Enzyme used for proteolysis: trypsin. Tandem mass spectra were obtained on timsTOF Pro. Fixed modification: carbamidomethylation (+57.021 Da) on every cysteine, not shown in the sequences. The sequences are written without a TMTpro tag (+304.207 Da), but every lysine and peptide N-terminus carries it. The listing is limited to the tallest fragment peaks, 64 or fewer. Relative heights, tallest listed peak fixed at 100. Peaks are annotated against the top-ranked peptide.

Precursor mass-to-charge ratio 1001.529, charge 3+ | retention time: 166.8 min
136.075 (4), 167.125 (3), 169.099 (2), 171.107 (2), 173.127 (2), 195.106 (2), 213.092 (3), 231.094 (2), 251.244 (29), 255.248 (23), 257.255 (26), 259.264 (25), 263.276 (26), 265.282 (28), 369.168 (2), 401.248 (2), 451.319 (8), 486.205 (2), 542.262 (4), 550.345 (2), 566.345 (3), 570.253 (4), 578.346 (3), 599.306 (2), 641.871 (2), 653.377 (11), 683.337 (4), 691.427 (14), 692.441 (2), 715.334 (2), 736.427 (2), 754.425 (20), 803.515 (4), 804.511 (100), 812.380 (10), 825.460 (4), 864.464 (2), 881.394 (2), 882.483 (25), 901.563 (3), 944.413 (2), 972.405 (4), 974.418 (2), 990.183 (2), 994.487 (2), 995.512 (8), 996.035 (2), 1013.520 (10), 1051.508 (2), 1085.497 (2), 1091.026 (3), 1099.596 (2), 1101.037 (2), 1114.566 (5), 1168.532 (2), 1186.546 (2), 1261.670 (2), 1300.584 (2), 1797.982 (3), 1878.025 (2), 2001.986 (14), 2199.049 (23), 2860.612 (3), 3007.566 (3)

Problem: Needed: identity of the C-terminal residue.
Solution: Lysine (K).

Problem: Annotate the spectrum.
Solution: 136.075 immonium Y, 451.319 y1+, 550.345 a3+, 566.345 y2+, 570.253 internal-PPPDY, 578.346 b3+, 653.377 y3+, 683.337 internal-PPPDYL, 691.427 b4+, 754.425 y4+, 804.511 b5+, 825.460 y5+, 864.464 y6-H2O+, 882.483 y6+, 901.563 b6+, 995.512 parent-H2O+++, 1013.520 y7+, 1051.508 y16++, 1091.026 y17-H2O++, 1114.566 y8+, 2199.049 y17+

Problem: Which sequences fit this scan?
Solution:
1. SSVIIPPPDYLECLTMGATSDK | 99%

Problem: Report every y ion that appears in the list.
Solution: y1, y2, y3, y4, y5, y6, y7, y8, y16 and y17.

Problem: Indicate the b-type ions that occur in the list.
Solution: b3, b4, b5 and b6.

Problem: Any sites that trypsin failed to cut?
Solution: None were missed.